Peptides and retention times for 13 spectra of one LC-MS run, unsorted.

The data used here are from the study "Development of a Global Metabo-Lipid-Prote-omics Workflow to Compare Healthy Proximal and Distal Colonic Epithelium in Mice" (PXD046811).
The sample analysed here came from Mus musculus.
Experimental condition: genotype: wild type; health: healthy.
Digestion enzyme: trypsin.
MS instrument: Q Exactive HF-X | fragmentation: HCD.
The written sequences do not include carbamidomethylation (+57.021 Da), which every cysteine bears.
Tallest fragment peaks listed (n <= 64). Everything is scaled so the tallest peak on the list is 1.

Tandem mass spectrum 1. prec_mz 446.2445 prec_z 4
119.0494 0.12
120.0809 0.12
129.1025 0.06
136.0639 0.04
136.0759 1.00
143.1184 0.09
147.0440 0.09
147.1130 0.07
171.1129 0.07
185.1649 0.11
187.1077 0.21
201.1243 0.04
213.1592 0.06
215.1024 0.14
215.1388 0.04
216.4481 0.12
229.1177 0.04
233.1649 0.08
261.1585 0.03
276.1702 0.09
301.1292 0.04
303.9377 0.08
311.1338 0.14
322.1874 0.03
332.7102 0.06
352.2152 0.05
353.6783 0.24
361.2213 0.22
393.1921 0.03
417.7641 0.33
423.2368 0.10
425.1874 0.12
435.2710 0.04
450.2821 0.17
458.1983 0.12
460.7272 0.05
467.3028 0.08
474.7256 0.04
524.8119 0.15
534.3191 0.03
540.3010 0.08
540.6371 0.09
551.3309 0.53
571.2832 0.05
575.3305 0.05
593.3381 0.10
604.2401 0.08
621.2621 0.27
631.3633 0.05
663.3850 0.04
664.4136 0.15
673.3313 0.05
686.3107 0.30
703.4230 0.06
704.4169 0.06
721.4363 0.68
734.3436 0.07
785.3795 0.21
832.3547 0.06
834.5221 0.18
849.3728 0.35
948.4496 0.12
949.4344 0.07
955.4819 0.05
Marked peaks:
* 147.11 = y1 +K
* 450.28 = y3 +FR
* 551.33 = y4 +T
* 276.17 = y4^2
* 664.41 = y5 +L
* 332.71 = y5^2
* 721.44 = y6 +G
* 361.22 = y6^2
* 834.52 = y7 +L
* 417.76 = y7^2
* 467.30 = y8^2 +V
* 524.81 = y9^2 +D
* 540.30 = y14^3
* 621.26 = b5
* 311.13 = b5^2
* 734.34 = b6 +L
* 849.37 = b7 +D
* 425.19 = b7^2
* 948.45 = b8 +V
* 474.73 = b8^2
* 129.10 = y1-H2O
* 703.42 = y6-H2O
* 704.42 = y6-NH3
* 352.22 = y6-H2O^2
* 604.24 = b5-NH3
* 832.35 = b7-NH3
* 143.12 = LG-CO internal
* 171.11 = LG internal
* 185.16 = VL-CO internal
* 187.11 = DV-CO internal
* 201.12 = DL-CO internal
* 213.16 = VL internal
* 215.10 = DV internal
* 215.14 = LT internal
* 229.12 = DL internal
* 458.20 = GRED internal
* 120.08 = F immonium
* 136.08 = Y immonium
* 540.64 = y14^3+i
Rank 1: YGREDLDVLGLTFRK
Posterior probability: 0.99
Elution time: 85.0 minutes

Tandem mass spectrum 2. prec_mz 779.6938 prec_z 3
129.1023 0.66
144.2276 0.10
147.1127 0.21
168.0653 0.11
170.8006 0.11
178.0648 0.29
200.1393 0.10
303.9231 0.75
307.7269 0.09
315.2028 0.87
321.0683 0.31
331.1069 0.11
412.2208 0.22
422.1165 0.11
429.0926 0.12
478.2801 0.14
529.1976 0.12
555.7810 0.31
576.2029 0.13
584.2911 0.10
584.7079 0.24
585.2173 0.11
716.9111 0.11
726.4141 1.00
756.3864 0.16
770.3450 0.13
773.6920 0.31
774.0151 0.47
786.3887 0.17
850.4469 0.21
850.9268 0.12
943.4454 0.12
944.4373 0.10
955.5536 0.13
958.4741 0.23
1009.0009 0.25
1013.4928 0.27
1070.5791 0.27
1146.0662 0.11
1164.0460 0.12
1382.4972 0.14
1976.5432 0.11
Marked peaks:
* 147.11 = y1 +K
* 315.20 = y3 +PA
* 726.41 = y7
* 955.55 = y9 +TK
* 478.28 = y9^2
* 1070.58 = y10 +D
* 786.39 = y14^2
* 850.45 = y15^2 +K
* 958.47 = y17^2 +TD
* 1009.00 = y18^2 +T
* 321.07 = b2 +CC
* 422.12 = b3 +T
* 584.71 = b9^2
* 1382.50 = b11 +VD
* 129.10 = y1-H2O
* 200.14 = y2-H2O
* 576.20 = b9-NH3^2
* 773.69 = precursor-H2O^3
* 774.02 = precursor-NH3^3
* 412.22 = PSQV internal
Rank 1: CCTTDKCNQVDTKPSQVPAK
Posterior probability: 0.99
Elution time: 30.7 minutes

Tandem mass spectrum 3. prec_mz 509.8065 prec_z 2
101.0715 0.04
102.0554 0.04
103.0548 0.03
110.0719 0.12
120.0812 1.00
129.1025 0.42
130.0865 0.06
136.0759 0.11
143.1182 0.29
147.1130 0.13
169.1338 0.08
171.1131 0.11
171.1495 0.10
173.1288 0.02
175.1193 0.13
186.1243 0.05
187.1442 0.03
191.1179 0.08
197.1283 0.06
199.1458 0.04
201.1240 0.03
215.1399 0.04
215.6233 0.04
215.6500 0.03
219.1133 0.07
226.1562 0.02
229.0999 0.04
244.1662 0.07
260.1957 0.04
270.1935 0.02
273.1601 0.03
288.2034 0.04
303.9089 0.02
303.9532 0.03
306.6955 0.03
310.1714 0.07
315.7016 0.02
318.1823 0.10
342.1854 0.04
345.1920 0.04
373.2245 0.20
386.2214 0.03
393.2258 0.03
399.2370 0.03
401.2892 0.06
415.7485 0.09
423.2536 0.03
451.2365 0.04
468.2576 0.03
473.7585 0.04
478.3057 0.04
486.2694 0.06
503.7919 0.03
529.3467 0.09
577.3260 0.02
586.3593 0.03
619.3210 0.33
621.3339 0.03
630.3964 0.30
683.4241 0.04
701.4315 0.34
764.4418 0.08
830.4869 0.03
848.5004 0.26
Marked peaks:
* 175.12 = y1 +R
* 288.20 = y2 +I
* 401.29 = y3 +L
* 529.35 = y4 +Q
* 630.40 = y5 +T
* 315.70 = y5^2
* 701.43 = y6 +A
* 848.50 = y7 +F
* 171.11 = b2 +GL
* 318.18 = b3 +F
* 270.19 = y2-H2O
* 306.70 = y5-H2O^2
* 683.42 = y6-H2O
* 830.49 = y7-H2O
* 415.75 = y7-H2O^2
* 143.12 = a2
* 191.12 = FA-CO internal
* 219.11 = FA internal
* 101.07 = Q immonium
* 120.08 = F immonium
Rank 1: GLFATQLIR
Posterior probability: 0.99
Elution time: 86.7 minutes

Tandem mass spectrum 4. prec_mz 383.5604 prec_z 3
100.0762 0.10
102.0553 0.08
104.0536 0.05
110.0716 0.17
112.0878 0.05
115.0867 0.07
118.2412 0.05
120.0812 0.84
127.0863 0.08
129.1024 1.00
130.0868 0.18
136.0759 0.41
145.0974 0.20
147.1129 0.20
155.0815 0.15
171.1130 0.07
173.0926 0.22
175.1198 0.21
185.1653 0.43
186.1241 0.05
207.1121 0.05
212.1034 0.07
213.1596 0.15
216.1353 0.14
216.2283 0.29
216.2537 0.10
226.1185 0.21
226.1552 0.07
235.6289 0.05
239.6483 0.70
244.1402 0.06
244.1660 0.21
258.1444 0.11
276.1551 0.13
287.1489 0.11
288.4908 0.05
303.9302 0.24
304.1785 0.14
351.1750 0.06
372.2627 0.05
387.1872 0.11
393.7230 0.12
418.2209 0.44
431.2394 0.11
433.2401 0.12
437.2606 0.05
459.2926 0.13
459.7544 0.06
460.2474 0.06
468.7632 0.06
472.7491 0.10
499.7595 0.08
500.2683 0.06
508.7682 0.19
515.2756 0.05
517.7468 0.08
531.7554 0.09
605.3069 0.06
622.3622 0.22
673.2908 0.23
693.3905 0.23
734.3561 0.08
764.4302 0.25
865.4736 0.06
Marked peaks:
* 147.11 = y1 +K
* 244.17 = y2 +P
* 372.26 = y3 +K
* 459.29 = y4 +S
* 622.36 = y5 +Y
* 693.39 = y6 +A
* 764.43 = y7 +A
* 865.47 = y8 +T
* 433.24 = y8^2
* 468.76 = y9^2 +A
* 213.16 = b2 +IV
* 129.10 = y1-H2O
* 130.09 = y1-NH3
* 226.16 = y2-H2O
* 459.75 = y9-H2O^2
* 460.25 = y9-NH3^2
* 185.17 = a2
* 136.08 = Y immonium
Rank 1: IVATAAYSKPK
Posterior probability: 0.99
Elution time: 34.1 minutes

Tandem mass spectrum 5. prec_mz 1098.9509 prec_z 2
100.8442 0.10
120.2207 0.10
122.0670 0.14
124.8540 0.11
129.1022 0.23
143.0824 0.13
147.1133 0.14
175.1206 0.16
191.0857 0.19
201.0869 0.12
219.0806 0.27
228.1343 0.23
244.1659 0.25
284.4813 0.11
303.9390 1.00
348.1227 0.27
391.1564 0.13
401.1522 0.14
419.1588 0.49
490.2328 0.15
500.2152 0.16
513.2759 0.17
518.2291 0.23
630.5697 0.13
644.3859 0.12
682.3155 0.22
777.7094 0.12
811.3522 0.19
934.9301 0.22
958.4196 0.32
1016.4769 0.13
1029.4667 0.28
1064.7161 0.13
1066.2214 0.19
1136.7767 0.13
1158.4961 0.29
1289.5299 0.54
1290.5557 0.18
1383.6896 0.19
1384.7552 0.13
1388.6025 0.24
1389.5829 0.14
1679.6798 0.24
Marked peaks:
* 147.11 = y1 +K
* 682.32 = y5
* 811.35 = y6 +E
* 958.42 = y7 +F
* 1029.47 = y8 +A
* 1158.50 = y9 +E
* 1289.53 = y10 +M
* 1388.60 = y11 +V
* 1679.68 = y13 +CM
* 219.08 = b2 +SM
* 348.12 = b3 +E
* 419.16 = b4 +A
* 518.23 = b5 +V
* 129.10 = y1-H2O
* 401.15 = b4-H2O
* 500.22 = b5-H2O
* 191.09 = a2
* 490.23 = a5
* 201.09 = EA internal
Rank 1: SMEAVCMVMEAFENYEEK
Posterior probability: 0.99
Elution time: 124.1 minutes

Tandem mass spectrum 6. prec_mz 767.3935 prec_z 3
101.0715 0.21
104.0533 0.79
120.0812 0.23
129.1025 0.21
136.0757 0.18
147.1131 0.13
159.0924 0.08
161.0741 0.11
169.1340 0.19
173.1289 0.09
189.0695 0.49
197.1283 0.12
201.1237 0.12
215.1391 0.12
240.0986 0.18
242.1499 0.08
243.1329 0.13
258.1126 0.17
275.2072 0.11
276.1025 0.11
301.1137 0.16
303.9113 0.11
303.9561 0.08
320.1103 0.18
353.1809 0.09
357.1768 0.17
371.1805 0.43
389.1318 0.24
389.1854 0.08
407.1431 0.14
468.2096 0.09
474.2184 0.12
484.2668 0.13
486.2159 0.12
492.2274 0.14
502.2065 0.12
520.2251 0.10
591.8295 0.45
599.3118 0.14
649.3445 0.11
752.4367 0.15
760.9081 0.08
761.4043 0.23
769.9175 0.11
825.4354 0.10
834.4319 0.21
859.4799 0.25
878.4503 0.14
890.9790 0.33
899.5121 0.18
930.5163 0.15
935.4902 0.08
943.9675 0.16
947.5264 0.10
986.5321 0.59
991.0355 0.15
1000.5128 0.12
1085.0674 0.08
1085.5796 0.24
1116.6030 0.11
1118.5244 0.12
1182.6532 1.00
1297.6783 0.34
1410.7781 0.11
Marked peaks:
* 147.11 = y1 +K
* 275.21 = y2 +K
* 752.44 = y6
* 986.53 = y8 +SF
* 1182.65 = y10 +PV
* 591.83 = y10^2
* 1297.68 = y11 +D
* 649.34 = y11^2
* 1410.78 = y12 +L
* 769.92 = y13^2 +Q
* 834.43 = y14^2 +E
* 890.98 = y15^2 +I
* 947.53 = y16^2 +I
* 991.04 = y17^2 +S
* 1085.07 = y19^2 +GM
* 189.07 = b2 +MG
* 320.11 = b3 +M
* 407.14 = b4 +S
* 520.23 = b5 +I
* 1118.52 = b10
* 129.10 = y1-H2O
* 760.91 = y13-H2O^2
* 825.44 = y14-H2O^2
* 389.13 = b4-H2O
* 161.07 = a2
* 169.13 = PV-CO internal
* 173.13 = SI-CO internal
* 197.13 = PV internal
* 201.12 = SI internal
* 215.14 = IE-CO internal
* 242.15 = QL internal
* 243.13 = IE internal
* 276.10 = GMS internal
* 357.18 = QLD internal
* 389.19 = GMSI internal
* 101.07 = Q immonium
* 104.05 = M immonium
* 120.08 = F immonium
* 136.08 = Y immonium
Rank 1: MGMSIIEQLDPVSFSNYLKK
Posterior probability: 0.99
Elution time: 112.1 minutes

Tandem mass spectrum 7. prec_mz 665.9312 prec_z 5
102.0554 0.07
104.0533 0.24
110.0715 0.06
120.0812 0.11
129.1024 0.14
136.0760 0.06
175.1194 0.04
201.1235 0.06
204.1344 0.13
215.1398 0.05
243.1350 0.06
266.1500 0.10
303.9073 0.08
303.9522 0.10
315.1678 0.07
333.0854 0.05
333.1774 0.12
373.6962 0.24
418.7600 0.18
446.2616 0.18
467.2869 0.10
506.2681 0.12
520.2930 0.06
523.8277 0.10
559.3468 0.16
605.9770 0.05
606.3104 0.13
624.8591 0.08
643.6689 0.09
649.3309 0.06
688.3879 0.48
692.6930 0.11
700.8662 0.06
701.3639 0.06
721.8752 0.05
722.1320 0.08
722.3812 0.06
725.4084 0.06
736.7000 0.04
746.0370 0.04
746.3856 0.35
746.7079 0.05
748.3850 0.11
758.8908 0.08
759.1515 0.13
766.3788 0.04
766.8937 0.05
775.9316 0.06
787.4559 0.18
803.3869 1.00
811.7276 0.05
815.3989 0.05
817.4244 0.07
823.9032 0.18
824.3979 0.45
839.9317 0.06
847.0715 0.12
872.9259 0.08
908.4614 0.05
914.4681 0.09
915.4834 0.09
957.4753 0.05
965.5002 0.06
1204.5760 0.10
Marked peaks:
* 204.13 = y2 +GK
* 333.18 = y3 +E
* 446.26 = y4 +L
* 559.35 = y5 +I
* 688.39 = y6 +E
* 787.46 = y7 +V
* 824.40 = y14^2
* 418.76 = b7^2
* 467.29 = b8^2 +P
* 523.83 = b9^2 +I
* 624.86 = b11^2 +SD
* 839.93 = b14^2 +EDW
* 908.46 = b15^2 +H
* 605.98 = b15^3
* 643.67 = b16^3 +L
* 692.69 = b17^3 +F
* 746.04 = b18^3 +C
* 1204.58 = b20^2 +GD
* 803.39 = b20^3
* 847.07 = b21^3 +M
* 129.10 = y1-H2O
* 315.17 = y3-H2O
* 815.40 = y14-H2O^2
* 201.12 = IS internal
* 215.14 = EI-CO internal
* 243.14 = EI internal
* 333.09 = CGD internal
* 102.06 = E immonium
* 104.05 = M immonium
* 110.07 = H immonium
* 120.08 = F immonium
Rank 1: RRPVVVEPISDEDWHLFCGDMVEILEGK
Posterior probability: 0.99
Elution time: 113.0 minutes

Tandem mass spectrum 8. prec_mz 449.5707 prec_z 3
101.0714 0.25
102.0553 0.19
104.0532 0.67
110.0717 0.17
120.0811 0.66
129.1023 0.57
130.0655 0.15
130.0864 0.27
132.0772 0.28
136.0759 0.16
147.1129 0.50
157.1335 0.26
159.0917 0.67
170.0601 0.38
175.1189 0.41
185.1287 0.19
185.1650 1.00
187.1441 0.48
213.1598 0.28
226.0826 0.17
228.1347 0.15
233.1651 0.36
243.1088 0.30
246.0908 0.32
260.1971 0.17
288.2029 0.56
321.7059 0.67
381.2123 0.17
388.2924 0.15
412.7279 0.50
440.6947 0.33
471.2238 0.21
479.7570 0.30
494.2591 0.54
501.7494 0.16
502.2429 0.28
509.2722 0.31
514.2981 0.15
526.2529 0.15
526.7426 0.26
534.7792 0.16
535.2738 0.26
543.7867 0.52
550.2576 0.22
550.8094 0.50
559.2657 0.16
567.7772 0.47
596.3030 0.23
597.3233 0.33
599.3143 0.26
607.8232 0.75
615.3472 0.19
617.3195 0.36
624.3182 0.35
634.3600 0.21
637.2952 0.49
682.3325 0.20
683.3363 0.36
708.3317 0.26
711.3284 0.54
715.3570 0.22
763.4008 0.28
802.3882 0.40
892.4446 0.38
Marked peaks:
* 147.11 = y1 +K
* 260.20 = y2 +I
* 388.29 = y3 +K
* 634.36 = y5 +MD
* 763.40 = y6 +E
* 892.44 = y7 +E
* 567.78 = y9^2 +NQ
* 624.32 = y10^2 +L
* 213.16 = b2 +VL
* 129.10 = y1-H2O
* 130.09 = y1-NH3
* 501.75 = y8-H2O^2
* 502.24 = y8-NH3^2
* 559.27 = y9-NH3^2
* 185.17 = a2
* 101.07 = Q immonium
* 102.06 = E immonium
* 104.05 = M immonium
Rank 1: VLNQEEMDKIK
Posterior probability: 0.99
Elution time: 47.2 minutes

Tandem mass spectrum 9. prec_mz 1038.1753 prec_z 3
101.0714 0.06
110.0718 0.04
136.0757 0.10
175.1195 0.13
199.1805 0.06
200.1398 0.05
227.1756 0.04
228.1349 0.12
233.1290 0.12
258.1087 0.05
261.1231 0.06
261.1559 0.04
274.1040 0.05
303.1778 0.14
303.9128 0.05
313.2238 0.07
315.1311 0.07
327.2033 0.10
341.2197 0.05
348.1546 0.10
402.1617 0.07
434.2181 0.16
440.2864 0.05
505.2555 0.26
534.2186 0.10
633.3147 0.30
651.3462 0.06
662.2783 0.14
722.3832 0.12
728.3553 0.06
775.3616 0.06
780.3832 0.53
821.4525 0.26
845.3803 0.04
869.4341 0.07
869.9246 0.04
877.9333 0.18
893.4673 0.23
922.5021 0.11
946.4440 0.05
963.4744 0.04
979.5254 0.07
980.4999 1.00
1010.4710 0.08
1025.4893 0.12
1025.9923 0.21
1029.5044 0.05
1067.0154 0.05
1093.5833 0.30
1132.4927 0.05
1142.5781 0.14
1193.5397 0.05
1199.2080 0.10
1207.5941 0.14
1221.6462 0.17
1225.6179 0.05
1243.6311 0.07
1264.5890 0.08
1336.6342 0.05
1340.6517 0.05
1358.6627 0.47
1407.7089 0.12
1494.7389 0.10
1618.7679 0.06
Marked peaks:
* 175.12 = y1 +R
* 303.18 = y2 +Q
* 434.22 = y3 +M
* 505.26 = y4 +A
* 633.31 = y5 +Q
* 780.38 = y6 +F
* 893.47 = y7 +L
* 980.50 = y8 +S
* 1093.58 = y9 +I
* 1221.65 = y10 +Q
* 1407.71 = y12 +GE
* 1494.74 = y13 +S
* 877.93 = y15^2 +PY
* 227.18 = b2 +LL
* 651.35 = b6
* 722.38 = b7 +A
* 821.45 = b8 +V
* 922.50 = b9 +T
* 979.53 = b10 +G
* 1142.58 = b11 +Y
* 1243.63 = b12 +T
* 1358.66 = b13 +D
* 728.36 = b14^2 +P
* 1618.77 = b15 +Y
* 946.44 = b18^2 +SGE
* 1010.47 = b19^2 +Q
* 1067.02 = b20^2 +I
* 963.47 = y8-NH3
* 1225.62 = b12-H2O
* 1340.65 = b13-H2O
* 199.18 = a2
* 233.13 = PY-CO internal
* 258.11 = EQ internal
* 261.12 = PY internal
* 274.10 = SGE internal
* 315.13 = GEQ internal
* 348.15 = PYS internal
* 402.16 = SGEQ internal
* 534.22 = PYSGE internal
* 662.28 = PYSGEQ internal
* 101.07 = Q immonium
* 110.07 = H immonium
* 136.08 = Y immonium
Rank 1: LLSAEHAVTGYTDPYSGEQISLFQAMQR
Posterior probability: 0.99
Elution time: 98.6 minutes

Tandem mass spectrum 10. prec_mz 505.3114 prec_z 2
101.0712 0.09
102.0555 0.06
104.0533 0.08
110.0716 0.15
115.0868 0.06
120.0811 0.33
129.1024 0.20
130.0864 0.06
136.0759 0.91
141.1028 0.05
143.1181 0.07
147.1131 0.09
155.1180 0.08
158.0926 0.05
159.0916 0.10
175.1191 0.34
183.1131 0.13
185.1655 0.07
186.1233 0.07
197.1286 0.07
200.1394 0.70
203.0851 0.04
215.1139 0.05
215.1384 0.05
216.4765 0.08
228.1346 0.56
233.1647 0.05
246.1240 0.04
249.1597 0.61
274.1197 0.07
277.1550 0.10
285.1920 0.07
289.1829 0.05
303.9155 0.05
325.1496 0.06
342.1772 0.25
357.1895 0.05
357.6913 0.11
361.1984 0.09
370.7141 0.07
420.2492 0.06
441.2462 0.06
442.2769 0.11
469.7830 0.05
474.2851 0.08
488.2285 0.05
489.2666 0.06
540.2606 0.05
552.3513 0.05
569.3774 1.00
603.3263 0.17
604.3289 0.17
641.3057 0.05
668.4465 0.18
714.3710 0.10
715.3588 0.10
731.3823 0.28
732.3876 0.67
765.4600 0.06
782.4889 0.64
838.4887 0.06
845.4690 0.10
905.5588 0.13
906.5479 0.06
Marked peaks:
* 175.12 = y1 +R
* 569.38 = y5
* 285.19 = y5^2
* 668.45 = y6 +V
* 782.49 = y7 +N
* 228.13 = b2 +NL
* 342.18 = b3 +N
* 441.25 = b4 +V
* 158.09 = y1-NH3
* 552.35 = y5-NH3
* 765.46 = y7-NH3
* 325.15 = b3-NH3
* 200.14 = a2
Rank 1: NLNVPVVVR
Posterior probability: 0.99
Elution time: 72.1 minutes

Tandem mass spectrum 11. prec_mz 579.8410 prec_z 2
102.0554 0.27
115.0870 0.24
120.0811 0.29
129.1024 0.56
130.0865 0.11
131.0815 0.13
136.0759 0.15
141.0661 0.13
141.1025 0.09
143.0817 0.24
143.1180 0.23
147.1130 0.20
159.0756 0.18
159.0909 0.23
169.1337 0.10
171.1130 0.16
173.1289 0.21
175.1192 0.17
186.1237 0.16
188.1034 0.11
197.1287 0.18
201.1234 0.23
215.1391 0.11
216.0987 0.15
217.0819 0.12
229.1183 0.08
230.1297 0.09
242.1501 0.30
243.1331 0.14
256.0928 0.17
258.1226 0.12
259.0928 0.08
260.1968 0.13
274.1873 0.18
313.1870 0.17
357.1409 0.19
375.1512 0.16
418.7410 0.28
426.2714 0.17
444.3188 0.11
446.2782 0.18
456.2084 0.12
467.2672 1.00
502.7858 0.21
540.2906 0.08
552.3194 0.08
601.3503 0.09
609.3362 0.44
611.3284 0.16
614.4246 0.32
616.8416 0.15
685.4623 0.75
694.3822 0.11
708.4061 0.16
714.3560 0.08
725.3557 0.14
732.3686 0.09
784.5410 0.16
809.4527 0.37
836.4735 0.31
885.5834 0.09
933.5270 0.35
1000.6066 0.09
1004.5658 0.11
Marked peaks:
* 147.11 = y1 +K
* 260.20 = y2 +I
* 444.32 = y4 +AL
* 614.42 = y6 +GI
* 685.46 = y7 +A
* 885.58 = y9 +TV
* 1000.61 = y10 +D
* 159.08 = b2 +GT
* 375.15 = b4 +DT
* 129.10 = y1-H2O
* 130.09 = y1-NH3
* 141.07 = b2-H2O
* 256.09 = b3-H2O
* 357.14 = b4-H2O
* 456.21 = b5-H2O
* 131.08 = a2
* 242.15 = AGI internal
* 313.19 = AGIA internal
Rank 1: GTDTVAGIALIK
Posterior probability: 0.99
Elution time: 80.7 minutes

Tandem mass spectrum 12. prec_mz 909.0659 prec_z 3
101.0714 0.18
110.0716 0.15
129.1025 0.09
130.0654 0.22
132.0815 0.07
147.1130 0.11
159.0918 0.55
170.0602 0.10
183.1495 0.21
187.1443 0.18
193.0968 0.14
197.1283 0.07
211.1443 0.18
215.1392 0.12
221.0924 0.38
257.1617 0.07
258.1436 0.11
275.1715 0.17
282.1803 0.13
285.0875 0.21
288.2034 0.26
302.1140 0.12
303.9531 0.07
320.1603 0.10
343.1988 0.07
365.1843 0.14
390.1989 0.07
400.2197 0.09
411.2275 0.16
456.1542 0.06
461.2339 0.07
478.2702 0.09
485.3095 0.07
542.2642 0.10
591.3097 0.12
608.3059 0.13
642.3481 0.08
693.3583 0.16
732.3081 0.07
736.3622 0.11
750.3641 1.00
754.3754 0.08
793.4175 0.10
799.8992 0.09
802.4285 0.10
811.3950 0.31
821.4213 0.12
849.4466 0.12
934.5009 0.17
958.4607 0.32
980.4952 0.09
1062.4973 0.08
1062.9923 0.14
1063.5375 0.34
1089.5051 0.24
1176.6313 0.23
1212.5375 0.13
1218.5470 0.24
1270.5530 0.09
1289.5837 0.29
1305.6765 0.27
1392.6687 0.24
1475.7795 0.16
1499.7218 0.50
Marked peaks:
* 147.11 = y1 +K
* 275.17 = y2 +Q
* 390.20 = y3 +D
* 461.23 = y4 +A
* 608.31 = y5 +F
* 736.36 = y6 +Q
* 849.45 = y7 +I
* 980.50 = y8 +M
* 1392.67 = y11 +PEW
* 1062.50 = y18^2
* 1212.54 = y21^2 +GNE
* 302.11 = b2 +WD
* 129.10 = y1-H2O
* 257.16 = y2-H2O
* 258.14 = y2-NH3
* 456.15 = b4-NH3
* 101.07 = Q immonium
* 110.07 = H immonium
* 159.09 = W immonium
* 1062.99 = y18^2+i
Rank 1: WDGNEGTSAFHMPEWMIQFADQK
Posterior probability: 0.99
Likely also present: TLQGLEIELQSQLSMK/2 at m/z 909.49, with b2 215.14, b3 343.20, y3 365.18, b4 400.22, y4 478.27, b6 642.35, y6 693.36, y7 821.42, y8 934.50, y10 1176.63, y11 1305.68, y13 1475.78
Elution time: 109.6 minutes

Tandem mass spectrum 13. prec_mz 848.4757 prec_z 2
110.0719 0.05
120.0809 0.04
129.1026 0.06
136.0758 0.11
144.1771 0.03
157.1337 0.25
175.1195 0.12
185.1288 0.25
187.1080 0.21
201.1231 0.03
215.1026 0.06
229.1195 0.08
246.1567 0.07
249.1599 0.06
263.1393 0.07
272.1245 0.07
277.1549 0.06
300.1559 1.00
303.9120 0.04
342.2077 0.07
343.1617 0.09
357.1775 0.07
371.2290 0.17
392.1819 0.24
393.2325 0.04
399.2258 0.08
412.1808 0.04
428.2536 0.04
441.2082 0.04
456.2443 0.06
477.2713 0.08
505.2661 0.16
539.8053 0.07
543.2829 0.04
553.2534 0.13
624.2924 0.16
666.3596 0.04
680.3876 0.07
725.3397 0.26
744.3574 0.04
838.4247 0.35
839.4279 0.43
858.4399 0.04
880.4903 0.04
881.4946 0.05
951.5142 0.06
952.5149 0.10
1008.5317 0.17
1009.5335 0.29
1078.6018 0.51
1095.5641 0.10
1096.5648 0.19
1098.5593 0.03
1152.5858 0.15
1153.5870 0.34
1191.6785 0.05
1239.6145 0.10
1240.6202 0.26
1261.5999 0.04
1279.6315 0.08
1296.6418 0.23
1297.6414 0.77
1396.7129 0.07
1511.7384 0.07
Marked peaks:
* 175.12 = y1 +R
* 680.39 = y6
* 880.49 = y8 +SL
* 1078.60 = y10 +PT
* 539.81 = y10^2
* 1191.68 = y11 +L
* 277.15 = b2 +YI
* 392.18 = b3 +D
* 505.27 = b4 +L
* 249.16 = a2
* 477.27 = a4
* 110.07 = H immonium
* 136.08 = Y immonium
Rank 1: YIDLLPTSLPHAVTR
Posterior probability: 0.99
Likely also present: ALDVGSGSGILTACFAR/2 at m/z 847.93, with b2 185.13, y2 246.16, b3 300.16, b4 399.23, b5 456.24, y4 553.25, y5 624.29, y6 725.34, b9 744.36, y7 838.42, y8 951.51, y9 1008.53, y10 1095.56, y11 1152.59, y12 1239.61, y13 1296.64
Elution time: 91.5 minutes